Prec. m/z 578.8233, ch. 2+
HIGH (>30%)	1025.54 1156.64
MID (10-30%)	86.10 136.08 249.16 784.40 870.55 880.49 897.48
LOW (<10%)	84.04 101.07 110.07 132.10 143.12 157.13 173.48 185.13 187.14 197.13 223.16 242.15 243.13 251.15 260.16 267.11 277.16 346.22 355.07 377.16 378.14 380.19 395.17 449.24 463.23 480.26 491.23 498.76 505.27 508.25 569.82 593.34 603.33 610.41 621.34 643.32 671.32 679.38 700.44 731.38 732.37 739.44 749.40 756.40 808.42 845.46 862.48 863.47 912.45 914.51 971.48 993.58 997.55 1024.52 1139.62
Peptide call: YIQEHLLQI
Confidence: 0.99
Other candidates: -
Precursor mass error: +2.8 ppm
Intensity explained: 78%
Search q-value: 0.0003
Protein: Influenza virus NS1A-binding protein (IVNS1ABP, Q9Y6Y0)
Position in protein: 156-164
Protein's organism: Homo sapiens
Precursor neutral mass: 1155.632 Da
Order not fixed by the main ion series: Q3-H5
Fragment ions: 132.10 (y1); 260.16 (y2); 880.49 (y7); 993.58 (y8); 277.16 (b2); 671.32 (b5); 784.40 (b6); 897.48 (b7); 449.24 (b7^2); 1025.54 (b8); 242.15 (y2-H2O); 243.13 (y2-NH3); 862.48 (y7-H2O); 863.47 (y7-NH3); 249.16 (a2); 643.32 (a5); 756.40 (a6); 997.55 (a8); 569.82 (precursor-H2O^2); 1156.64 (precursor); 223.16 (internal HL-CO); 251.15 (internal HL); 267.11 (internal EH); 377.16 (internal QEH-H2O); 380.19 (internal EHL); 395.17 (internal QEH); 508.25 (internal IQEH); 84.04 (E-H2O immonium); 86.10 (L/I immonium); 101.07 (Q immonium); 110.07 (H immonium); 136.08 (Y immonium)
Probable co-eluting peptide: ALYEDRYLL (2+, m/z 578.31): 185.13 (b2); 679.38 (y5); 808.42 (y6); 971.48 (y7); 1024.52 (b8)

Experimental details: This sample is of Homo sapiens origin. HLA-I complexes from SK-N-MC/HLA-A*02:01 cells were immunoprecipitated (bb7.2 then w6/32) and acid-eluted. Peptides were fractionated on monolithic C18 RP-HPLC into pools, then analysed label-free on an Orbitrap Fusion. Sample conditions: run type: fraction series; strain: SK-N-MC expressing HLA-A*02:01; material: cells; health: Ewing sarcoma; treatment: untreated; extract: HLA class I peptides (bb7.2 immunoprecipitation); fraction: 7. The samples were not digested with a protease. Recorded on Orbitrap Fusion.